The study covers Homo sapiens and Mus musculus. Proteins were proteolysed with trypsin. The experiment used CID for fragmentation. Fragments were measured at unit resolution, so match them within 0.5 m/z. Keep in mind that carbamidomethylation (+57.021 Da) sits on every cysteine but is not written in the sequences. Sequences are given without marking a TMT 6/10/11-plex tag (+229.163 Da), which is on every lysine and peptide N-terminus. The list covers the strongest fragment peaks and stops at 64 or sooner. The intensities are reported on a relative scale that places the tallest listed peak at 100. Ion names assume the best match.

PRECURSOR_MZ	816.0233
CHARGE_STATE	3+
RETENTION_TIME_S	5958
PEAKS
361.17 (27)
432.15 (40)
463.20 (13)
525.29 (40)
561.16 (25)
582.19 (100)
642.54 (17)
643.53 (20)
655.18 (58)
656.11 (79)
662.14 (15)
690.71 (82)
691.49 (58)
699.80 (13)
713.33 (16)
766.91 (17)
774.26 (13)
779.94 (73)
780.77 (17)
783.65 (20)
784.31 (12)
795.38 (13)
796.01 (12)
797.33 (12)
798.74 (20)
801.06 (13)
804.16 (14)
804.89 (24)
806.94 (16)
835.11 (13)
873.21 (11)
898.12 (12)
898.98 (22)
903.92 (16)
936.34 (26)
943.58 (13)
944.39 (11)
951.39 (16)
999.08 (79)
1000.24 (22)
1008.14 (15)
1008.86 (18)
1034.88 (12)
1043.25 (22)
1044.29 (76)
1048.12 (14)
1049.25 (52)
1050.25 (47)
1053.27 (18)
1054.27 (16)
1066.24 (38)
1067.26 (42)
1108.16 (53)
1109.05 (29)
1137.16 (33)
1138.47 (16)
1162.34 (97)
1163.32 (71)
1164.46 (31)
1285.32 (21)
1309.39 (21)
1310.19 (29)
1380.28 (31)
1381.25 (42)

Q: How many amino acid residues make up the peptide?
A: Peptide length = 19 residues.

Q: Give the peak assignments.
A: y3 = 361.17; y4 = 432.15; y5 = 561.16; y11^2 = 642.54; b9^2 = 655.18; y6 = 662.14; b10^2 = 690.71; b6 = 936.34; b14^2 = 943.58; y8 = 951.39; b15-H2O^2 = 999.08; b15^2 = 1008.14; b16^2 = 1043.25; b7 = 1049.25; y9 = 1066.24; b17^2 = 1108.16; y10 = 1137.16; b8 = 1162.34; b8 13C = 1163.32; b9 = 1309.39; b10 = 1380.28

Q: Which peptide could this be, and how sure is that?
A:
- CAACDEIIFADECTEAEGR (secure)

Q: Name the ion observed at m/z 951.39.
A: The peak at m/z 951.39 is assigned to y8, which represents the last 8 residues (ECTEAEGR), charge 1+.

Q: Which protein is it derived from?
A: Prickle-like protein 2 (PRICKLE2, Q7Z3G6, Homo sapiens), residues 195 to 213; it is shared, with other genes numbering 1.

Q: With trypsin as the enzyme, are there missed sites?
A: The peptide contains none.